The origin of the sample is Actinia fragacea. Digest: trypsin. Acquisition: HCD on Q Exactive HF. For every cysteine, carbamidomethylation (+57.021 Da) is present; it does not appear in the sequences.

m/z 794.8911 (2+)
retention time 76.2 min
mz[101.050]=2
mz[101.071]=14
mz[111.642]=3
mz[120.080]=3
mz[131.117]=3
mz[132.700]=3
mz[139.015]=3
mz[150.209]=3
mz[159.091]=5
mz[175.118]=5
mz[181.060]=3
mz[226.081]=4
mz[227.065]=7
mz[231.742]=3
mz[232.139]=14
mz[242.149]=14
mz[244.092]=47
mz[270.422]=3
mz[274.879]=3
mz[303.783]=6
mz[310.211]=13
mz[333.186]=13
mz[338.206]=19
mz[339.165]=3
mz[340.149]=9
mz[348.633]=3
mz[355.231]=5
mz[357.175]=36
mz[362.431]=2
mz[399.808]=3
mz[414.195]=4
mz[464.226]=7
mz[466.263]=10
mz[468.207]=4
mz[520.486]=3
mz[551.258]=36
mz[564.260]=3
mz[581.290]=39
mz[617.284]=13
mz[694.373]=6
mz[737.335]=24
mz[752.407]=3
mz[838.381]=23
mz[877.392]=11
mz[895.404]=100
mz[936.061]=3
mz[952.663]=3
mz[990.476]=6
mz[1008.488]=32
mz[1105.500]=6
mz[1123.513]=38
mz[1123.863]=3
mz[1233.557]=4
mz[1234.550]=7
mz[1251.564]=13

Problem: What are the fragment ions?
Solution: 175.12 (y1 +R); 232.14 (y2 +G); 333.19 (y3 +T); 464.23 (y4 +M); 551.26 (y5 +S); 737.34 (y6 +W); 838.38 (y7 +T); 895.40 (y8 +G); 1008.49 (y9 +L); 1123.51 (y10 +D); 1251.56 (y11 +Q); 338.21 (b3 +[Gln->pyro-Glu]-QLI); 466.26 (b4 +Q); 581.29 (b5 +D); 694.37 (b6 +L); 877.39 (y8-H2O); 990.48 (y9-H2O); 1105.50 (y10-H2O); 1233.56 (y11-H2O); 1234.55 (y11-NH3); 617.28 (y11-H2O++); 564.26 (b5-NH3); 310.21 (a3); 242.15 (IQ internal); 244.09 (QD internal); 355.23 (LIQ internal); 357.18 (IQD internal); 414.20 (QDLG internal); 101.07 (imm(Q)); 159.09 (imm(W))

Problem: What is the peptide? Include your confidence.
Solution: [Gln->pyro-Glu]-QLIQDLGTWSMTGR
Assignment confidence: high, 99%
Competing matches: -

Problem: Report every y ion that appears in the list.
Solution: y1, y2, y3, y4, y5, y6, y7, y8, y9, y10 and y11.

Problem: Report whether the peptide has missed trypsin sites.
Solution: No.

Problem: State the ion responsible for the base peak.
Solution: That's y8 at m/z 895.404, in other words the last 8 residues (GTWSMTGR), charge 1+.

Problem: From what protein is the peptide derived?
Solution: Endothelin-converting enzyme 1-like (LOC116294768, A0A6P8HST7, Actinia tenebrosa), residues 159 to 172.